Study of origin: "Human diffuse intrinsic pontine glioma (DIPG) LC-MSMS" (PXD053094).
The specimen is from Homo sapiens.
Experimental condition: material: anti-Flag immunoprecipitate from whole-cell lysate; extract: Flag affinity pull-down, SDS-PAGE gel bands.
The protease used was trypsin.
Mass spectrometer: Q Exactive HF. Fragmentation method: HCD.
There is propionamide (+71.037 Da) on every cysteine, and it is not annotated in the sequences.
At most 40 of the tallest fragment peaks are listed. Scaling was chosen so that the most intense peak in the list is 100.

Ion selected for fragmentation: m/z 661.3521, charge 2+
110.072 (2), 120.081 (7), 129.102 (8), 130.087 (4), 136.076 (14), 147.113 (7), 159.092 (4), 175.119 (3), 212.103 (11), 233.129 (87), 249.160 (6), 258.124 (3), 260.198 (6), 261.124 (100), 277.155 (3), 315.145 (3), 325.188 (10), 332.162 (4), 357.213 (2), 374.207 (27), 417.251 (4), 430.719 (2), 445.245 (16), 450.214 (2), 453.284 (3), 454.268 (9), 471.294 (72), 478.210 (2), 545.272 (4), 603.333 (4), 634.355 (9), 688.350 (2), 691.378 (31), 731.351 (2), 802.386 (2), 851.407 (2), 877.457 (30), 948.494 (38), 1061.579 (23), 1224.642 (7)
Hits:
* PYIAWGYPNLK 0.99
Mods: none; Molecular formula: C66H92N14O15; Calculated monoisotopic mass: 1320.6867 Da; Precursor error: +2.3 ppm; Share of listed intensity explained: 95%; Bonds covered: 9 of 10; Neutral mass: 1320.690 Da; Cleavage: one end was not made by the enzyme
Assigned peaks:
129.102	y1-H2O
130.087	y1-NH3
136.076	imm Y
147.113	y1
159.092	imm W
212.103	internal PN
233.129	a2
249.160	internal YI-CO
258.124	internal AW
260.198	y2
261.124	b2
277.155	internal YI
315.145	internal AWG
325.188	internal PNL
357.213	y3-NH3
374.207	b3
417.251	a4
430.719	y7-NH3²⁺
445.245	b4
453.284	y4-H2O
454.268	y4-NH3
471.294	y4
478.210	internal AWGY
634.355	y5
688.350	b6
691.378	y6
851.407	b7
877.457	y7
948.494	y8
1061.579	y9
1224.642	y10